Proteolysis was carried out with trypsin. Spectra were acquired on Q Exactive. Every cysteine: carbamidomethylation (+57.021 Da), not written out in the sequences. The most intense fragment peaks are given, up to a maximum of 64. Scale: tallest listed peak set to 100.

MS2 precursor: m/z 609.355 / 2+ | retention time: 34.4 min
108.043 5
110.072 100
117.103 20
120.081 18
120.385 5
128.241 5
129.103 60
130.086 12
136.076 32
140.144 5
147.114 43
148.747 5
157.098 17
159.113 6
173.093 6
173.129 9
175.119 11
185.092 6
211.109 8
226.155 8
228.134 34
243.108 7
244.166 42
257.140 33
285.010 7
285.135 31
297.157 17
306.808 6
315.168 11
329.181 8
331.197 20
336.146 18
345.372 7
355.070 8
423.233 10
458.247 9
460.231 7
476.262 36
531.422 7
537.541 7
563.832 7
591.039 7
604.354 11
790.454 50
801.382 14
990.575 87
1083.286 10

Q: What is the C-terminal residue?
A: Arginine (R).

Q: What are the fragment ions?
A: 175.119 (y1); 476.262 (y4); 604.354 (y5); 790.454 (y7); 990.575 (y9); 228.134 (b2); 315.168 (b3); 211.109 (b2-NH3); 297.157 (b3-H2O); 329.181 (int. QSI); 120.081 (immonium F)

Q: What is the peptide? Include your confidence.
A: VQSISVKPFGR - 99%

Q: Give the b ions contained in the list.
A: b2 and b3.

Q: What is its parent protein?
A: Uncharacterized protein (TPE_2325, S6A917, Treponema pedis), residues 217 to 227.

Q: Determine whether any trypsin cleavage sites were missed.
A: Count: 0.

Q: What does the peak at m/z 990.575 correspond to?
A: The signal at m/z 990.575 is annotated y9: the last 9 residues (SISVKPFGR), charge 1+.